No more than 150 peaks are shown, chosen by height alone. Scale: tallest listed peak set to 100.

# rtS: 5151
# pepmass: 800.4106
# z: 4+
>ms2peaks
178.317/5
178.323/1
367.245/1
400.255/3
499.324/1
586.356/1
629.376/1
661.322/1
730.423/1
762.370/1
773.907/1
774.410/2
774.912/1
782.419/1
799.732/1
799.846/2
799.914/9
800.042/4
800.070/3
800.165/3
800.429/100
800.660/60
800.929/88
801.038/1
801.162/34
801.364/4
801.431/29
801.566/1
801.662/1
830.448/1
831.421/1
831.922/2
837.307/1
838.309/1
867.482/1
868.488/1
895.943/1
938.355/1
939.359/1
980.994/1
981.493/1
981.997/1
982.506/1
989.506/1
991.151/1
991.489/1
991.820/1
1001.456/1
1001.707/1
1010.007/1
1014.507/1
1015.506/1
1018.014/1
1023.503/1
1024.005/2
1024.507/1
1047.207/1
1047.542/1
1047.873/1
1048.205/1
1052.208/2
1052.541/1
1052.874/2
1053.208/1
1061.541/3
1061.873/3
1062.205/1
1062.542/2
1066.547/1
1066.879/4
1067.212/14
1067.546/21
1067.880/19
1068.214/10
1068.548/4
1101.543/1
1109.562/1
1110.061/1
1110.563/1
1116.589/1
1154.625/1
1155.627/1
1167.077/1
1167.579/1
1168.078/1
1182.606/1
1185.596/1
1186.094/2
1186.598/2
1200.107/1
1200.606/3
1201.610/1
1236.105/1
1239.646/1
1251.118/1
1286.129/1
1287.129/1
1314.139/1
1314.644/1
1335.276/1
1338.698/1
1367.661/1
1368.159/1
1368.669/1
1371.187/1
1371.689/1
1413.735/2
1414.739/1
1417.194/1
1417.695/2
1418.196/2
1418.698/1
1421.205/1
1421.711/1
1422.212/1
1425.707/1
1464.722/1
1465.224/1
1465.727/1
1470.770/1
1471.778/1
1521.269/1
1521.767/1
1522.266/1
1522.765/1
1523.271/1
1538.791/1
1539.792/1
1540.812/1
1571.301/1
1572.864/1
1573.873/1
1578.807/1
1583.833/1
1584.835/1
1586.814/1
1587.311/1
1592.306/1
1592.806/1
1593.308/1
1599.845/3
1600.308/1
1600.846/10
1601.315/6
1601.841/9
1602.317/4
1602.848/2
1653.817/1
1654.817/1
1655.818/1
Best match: VIHVYTHDSIGLGEDGPTHQPVEQLTSLR (prob. 99%)
Mods: none
Precursor mass error: +0.9 ppm
Backbone bonds with an ion: 16 of 28
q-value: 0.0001
Order not fixed by the main ion series: V1-H3, S9-G11, L12-E14, G16-P17, T18-H19, Q20-V22, E23-Q24, L25-T26
Explained peaks: 1066.879 (p+++), 1417.695 (z26++ iso1), 1024.005 (c19++ iso1), 1186.094 (c22++ iso1), 1186.598 (c22++ iso2), 774.410 (z14++ iso1), 1418.196 (z26++ iso2), 831.922 (z15++ iso1), 1023.503 (c19++), 1185.596 (c22++), 1539.792 (c14 iso1), 1521.767 (c28++ iso1), 1465.224 (c27++ iso1), 1465.727 (c27++ iso2), 1538.791 (c14), 980.994 (z18++), 1522.266 (c28++ iso2), 1421.711 (c26++ iso1), 830.448 (z7), 1653.817 (c15), 982.506 (z18++ iso3), 831.421 (z15++), 1167.077 (z22++), 1417.194 (z26++), 773.907 (z14++), 1024.507 (c19++ iso2), 1367.661 (z25++), 1154.625 (z10), 1167.579 (z22++ iso1), 1418.698 (z26++ iso3), 867.482 (c7), 981.997 (z18++ iso2), 1239.646 (c11), 981.493 (z18++ iso1), 1014.507 (c28+++), 1422.212 (c26++ iso2), 1109.562 (z21++), 1168.078 (z22++ iso2), 1521.269 (c28++), 1314.644 (c24++ iso1), 1368.159 (z25++ iso1), 1464.722 (c27++), 1654.817 (c15 iso1), 1110.061 (z21++ iso1), 774.912 (z14++ iso2), 895.943 (b17++), 629.376 (c5), 1421.205 (c26++), 1110.563 (z21++ iso2), 1314.139 (c24++), 1155.627 (z10+H), 868.488 (c7 iso1), 1286.129 (z24++), 1368.669 (z25++ iso2), 730.423 (c6), 1655.818 (c15 iso2), 1522.765 (c28++ iso3), 367.245 (c3)
Apparently also in the isolation window: GLEVTDSGAAISVPVGK (2+, m/z 800.43): 400.255 (y4), 499.324 (y5), 586.356 (y6), 1101.543 (b12), 1200.606 (b13)

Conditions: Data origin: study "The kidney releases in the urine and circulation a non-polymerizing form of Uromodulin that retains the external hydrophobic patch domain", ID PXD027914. Conditions of this sample: organism: Homo sapiens; method: Orbitrap Fusion Lumos, trypsin digest, EThcD. The proteins underwent trypsin digestion. Fragmentation was carried out by EThcD.